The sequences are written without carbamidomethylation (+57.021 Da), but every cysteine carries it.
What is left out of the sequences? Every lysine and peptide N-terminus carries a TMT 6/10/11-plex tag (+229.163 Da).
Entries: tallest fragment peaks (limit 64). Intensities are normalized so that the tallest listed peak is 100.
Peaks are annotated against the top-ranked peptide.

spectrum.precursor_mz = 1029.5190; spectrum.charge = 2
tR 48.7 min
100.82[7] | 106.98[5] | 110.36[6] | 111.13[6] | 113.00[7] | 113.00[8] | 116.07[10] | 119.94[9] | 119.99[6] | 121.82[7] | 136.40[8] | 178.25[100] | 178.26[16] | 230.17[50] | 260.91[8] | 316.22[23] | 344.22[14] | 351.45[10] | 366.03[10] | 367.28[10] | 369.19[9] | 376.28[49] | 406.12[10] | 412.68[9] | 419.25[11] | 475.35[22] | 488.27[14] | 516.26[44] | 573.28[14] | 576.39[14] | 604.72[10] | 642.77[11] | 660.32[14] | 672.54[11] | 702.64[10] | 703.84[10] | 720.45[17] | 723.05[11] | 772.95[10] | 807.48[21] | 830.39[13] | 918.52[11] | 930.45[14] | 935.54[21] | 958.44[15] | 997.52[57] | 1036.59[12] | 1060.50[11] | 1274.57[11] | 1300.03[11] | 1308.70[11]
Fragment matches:
| m/z | ion |
|---|---|
| 376.28 | y1 |
| 475.35 | y2 |
| 576.39 | y3 |
| 720.45 | y5 |
| 807.48 | y6 |
| 935.54 | y7 |
| 1036.59 | y8 |
| 344.22 | b1 |
| 516.26 | b3 |
| 573.28 | b4 |
| 660.32 | b5 |
| 918.52 | y7-NH3 |
| 830.39 | b7-CH4SO |
| 958.44 | b8-CH4SO |
| 316.22 | a1 |
| 488.27 | a3 |
| 997.52 | prec-CH4SO++ |
| 230.17 | intact tag |
Best candidate: NGDGSM[+15.9949]SQTQSGSTVK [0.99]
Calculated monoisotopic mass: 2057.0101 Da
Protein match: Protease 1 (P15636)
Protein positions: 296-311
Taxon: Achromobacter lyticus
Neutral mass: 2057.023 Da

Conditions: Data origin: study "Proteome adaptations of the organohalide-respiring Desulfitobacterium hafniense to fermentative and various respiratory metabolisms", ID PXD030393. Sample: Desulfitobacterium hafniense DCB-2. Experimental condition: strain: DCB-2; material: cells; extract: OFF-Gel peptide fraction; fraction: 07. Digest: trypsin. The instrument in this experiment was Orbitrap Fusion Lumos; ions were fragmented by HCD.